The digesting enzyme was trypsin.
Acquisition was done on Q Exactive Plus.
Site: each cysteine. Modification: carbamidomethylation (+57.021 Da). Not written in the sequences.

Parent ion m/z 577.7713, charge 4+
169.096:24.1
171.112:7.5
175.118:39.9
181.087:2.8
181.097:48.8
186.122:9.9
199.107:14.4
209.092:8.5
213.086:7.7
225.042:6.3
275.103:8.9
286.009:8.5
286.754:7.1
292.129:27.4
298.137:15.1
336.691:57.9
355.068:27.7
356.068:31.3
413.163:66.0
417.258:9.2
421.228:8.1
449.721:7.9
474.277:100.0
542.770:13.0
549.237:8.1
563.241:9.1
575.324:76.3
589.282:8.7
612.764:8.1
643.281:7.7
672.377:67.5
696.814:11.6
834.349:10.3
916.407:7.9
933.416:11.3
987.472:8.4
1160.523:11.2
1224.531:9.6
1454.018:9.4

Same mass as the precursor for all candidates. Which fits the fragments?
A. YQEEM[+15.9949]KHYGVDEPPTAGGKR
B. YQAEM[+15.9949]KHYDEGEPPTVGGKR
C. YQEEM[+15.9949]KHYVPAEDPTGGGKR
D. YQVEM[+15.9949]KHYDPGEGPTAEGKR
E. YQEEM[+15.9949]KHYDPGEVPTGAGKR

Candidate C. The counts of b and y ions that match are 4 for A, 3 for B, 13 for C, 2 for D and 3 for E.

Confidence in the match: 0.99
Ion assignments: 169.096 internal PA, 171.112 internal PT-CO, 175.118 y1, 181.097 internal PT-H2O, 186.122 internal GK, 199.107 internal PT, 213.086 internal DP, 275.103 b2-NH3, 292.129 b2, 298.137 internal PAE, 336.691 y7++, 413.163 internal PAED, 417.258 y4, 449.721 y9-H2O++, 474.277 y5, 542.770 y11++, 563.241 b8++, 575.324 y6, 612.764 b9++, 672.377 y7, 696.814 b11++, 987.472 y10, 1224.531 b9